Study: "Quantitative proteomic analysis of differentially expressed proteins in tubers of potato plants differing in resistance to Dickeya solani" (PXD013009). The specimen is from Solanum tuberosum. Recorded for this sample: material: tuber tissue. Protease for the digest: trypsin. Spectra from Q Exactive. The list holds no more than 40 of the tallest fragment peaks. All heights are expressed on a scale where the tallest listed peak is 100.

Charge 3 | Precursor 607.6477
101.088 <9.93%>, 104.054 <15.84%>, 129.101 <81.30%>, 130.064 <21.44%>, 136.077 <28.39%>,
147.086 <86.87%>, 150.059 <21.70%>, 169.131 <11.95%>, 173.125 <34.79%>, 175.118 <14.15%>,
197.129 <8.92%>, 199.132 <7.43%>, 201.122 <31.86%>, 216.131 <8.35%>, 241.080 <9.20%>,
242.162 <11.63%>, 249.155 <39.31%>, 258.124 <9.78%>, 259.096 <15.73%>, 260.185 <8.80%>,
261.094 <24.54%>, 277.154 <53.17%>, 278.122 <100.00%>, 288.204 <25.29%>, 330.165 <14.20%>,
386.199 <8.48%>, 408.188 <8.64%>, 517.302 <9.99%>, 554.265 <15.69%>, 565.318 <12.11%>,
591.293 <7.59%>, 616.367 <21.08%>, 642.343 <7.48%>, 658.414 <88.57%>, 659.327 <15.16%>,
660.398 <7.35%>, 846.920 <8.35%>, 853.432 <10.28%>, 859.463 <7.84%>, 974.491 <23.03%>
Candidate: KPVSKDSPETYEEALK
Assignment confidence: toss-up, 60%
Interpreted peaks: {"y7": 853.432, "y15^2": 846.920, "y1-18": 129.101, "Y immonium": 136.077}